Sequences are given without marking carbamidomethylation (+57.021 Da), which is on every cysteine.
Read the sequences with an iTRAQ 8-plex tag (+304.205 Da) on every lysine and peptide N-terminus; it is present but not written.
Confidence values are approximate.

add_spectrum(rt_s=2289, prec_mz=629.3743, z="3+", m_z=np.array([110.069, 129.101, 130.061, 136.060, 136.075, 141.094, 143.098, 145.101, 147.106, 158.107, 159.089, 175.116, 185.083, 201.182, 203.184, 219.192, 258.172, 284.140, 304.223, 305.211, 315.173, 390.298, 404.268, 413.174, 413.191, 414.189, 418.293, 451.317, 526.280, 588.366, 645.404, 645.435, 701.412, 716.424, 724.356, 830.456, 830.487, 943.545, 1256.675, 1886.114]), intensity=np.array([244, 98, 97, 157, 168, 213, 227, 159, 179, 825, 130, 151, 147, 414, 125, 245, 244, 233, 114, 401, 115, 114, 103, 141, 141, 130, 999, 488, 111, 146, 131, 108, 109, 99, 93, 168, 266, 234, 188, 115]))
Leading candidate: IPWEILNAGHK
Conf.: 99%
Precursor error: -1.3 ppm
Share of listed intensity explained: 41%
Backbone bonds with an ion: 9 of 10
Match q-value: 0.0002
Neutral mass: 1885.101 Da
Ions assigned: 418.293 (b1) | 451.317 (y1) | 305.211 (whole tag) | 830.487 (y5) | 110.069 (Imm-H) | 943.545 (b5) | 830.456 (b4) | 588.366 (y2) | 645.404 (y3) | 159.089 (Imm-W) | 390.298 (a1) | 701.412 (b3) | 716.424 (y4)

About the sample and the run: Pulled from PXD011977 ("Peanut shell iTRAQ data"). Sample from Arachis hypogaea. The sample: run type: fraction series; material: shell; extract: high-pH reversed-phase peptide fraction; itraq channels: mixed treatment conditions. Peptides were generated by digestion with trypsin. Which instrument? TripleTOF 5600.